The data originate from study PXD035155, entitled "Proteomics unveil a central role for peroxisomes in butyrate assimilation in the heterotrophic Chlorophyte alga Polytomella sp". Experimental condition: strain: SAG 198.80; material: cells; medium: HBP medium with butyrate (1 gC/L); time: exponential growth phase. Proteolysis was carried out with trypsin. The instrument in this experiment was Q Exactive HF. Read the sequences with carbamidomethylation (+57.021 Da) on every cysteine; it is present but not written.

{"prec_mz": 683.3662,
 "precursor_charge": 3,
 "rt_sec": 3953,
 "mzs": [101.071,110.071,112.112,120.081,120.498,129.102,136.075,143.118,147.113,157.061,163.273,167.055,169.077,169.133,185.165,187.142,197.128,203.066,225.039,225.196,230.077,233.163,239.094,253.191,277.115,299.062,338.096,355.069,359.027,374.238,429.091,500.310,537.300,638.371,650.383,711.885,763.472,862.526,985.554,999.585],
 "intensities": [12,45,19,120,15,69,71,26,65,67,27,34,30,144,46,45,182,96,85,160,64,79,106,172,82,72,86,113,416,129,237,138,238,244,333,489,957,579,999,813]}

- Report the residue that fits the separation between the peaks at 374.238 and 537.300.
  A residue mass of 163.063, that of tyrosine (Y), matches the observed gap of 163.062.

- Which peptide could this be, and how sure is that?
  SDNPVIFFEHVLLYNLK
ID confidence: confident

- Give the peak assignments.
  110.071 [immonium H], 120.081 [immonium F], 129.102 [y1-H2O], 136.075 [immonium Y], 147.113 [y1], 169.133 [PV-CO internal], 197.128 [PV internal], 203.066 [b2], 230.077 [DN internal], 277.115 [FE internal], 374.238 [y3], 500.310 [y8++], 537.300 [y4], 638.371 [y10++], 650.383 [y5], 711.885 [y11++], 763.472 [y6], 862.526 [y7], 999.585 [y8]